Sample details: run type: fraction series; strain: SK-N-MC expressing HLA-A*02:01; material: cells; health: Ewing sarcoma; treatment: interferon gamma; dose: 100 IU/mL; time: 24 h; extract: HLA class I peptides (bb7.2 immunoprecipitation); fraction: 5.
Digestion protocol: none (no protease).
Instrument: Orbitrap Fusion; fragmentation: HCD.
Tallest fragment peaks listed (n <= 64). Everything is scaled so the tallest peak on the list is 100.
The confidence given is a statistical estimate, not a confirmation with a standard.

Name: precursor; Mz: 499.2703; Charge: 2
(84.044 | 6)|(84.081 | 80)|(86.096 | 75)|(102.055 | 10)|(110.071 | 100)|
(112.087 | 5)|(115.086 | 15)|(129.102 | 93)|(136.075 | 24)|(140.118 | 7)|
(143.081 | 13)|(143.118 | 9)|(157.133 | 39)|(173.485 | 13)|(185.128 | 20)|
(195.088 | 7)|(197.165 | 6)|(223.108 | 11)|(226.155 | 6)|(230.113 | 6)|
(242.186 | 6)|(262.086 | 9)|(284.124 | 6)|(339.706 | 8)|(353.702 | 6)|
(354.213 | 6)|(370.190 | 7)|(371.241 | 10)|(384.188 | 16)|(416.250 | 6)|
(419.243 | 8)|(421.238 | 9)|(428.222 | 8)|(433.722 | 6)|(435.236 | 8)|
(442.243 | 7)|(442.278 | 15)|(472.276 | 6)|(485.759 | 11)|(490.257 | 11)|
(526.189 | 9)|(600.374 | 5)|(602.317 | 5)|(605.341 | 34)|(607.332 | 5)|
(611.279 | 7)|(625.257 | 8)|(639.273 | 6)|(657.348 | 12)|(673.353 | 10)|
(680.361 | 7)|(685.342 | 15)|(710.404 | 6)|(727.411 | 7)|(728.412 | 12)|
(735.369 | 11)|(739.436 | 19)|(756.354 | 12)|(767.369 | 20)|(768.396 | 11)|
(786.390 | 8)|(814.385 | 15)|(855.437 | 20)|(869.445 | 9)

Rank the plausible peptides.
* KLTDDGHVL [high]

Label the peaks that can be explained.
84.081 = Imm-K-NH3, 86.096 = Imm-L/I, 110.071 = Imm-H, 242.186 = b2, 384.188 = b7 2+, 433.722 = b8 2+, 756.354 = y7, 767.369 = b7, 869.445 = y8

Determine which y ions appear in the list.
y7 and y8.

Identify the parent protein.
DNA polymerase epsilon catalytic subunit A (POLE, Q07864), residues 526 to 534.

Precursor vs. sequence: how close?
The calculated value is m/z 499.2693, and the resulting error is +2.0 ppm.